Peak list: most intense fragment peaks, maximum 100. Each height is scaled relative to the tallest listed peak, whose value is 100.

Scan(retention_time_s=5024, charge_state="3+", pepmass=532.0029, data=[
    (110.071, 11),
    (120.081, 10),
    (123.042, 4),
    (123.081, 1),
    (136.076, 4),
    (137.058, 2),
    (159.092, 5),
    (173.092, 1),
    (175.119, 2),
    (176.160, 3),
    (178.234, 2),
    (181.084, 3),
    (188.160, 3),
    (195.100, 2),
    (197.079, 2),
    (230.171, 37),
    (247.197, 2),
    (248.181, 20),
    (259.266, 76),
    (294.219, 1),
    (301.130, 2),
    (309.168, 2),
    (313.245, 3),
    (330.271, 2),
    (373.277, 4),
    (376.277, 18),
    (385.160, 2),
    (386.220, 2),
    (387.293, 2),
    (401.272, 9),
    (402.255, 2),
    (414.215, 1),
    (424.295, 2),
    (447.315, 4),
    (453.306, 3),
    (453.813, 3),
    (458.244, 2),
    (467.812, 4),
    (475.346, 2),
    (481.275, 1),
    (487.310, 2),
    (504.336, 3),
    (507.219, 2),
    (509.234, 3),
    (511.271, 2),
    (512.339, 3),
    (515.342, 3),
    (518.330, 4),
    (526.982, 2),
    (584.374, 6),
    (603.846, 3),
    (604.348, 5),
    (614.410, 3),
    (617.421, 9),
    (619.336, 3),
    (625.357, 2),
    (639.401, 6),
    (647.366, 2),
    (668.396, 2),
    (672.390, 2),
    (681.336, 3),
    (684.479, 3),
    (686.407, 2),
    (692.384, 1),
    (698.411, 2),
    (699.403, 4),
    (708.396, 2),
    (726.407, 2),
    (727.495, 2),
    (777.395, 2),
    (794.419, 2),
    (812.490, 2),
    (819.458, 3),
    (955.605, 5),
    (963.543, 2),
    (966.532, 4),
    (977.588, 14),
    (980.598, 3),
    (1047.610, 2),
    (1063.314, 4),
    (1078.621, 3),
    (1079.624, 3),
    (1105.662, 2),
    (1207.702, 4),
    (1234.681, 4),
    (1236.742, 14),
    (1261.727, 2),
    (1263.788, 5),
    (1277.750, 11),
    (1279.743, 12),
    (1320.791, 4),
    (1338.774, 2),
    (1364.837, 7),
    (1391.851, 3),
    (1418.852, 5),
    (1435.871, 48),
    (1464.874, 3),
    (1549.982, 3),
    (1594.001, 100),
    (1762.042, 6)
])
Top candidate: (tmt)-TALVIIDLQK(tmt), carrying a sodium ion in place of a proton (+21.982 Da) at an undetermined site
Assignment confidence: possible, 40%
Runners-up: something else (possible, 60%)
Precursor neutral mass: 1592.987 Da
Peak annotations: 230.171 is cleaved tag, 376.277 is y1, 402.255 is b2, 487.310 is y2-NH3, 504.336 is y2, 515.342 is b3, 614.410 is b4, 617.421 is y3, 727.495 is b5, 977.588 is b7, 980.598 is y6, 1263.788 is y9, 1594.001 is parent

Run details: The sample was obtained from Bacillus subtilis PY79. Recorded for this sample: strain: PY79; material: mature spores; extract: high pH reversed-phase peptide fraction; fraction: 7. The proteins underwent trypsin digestion. MS used: Orbitrap Fusion.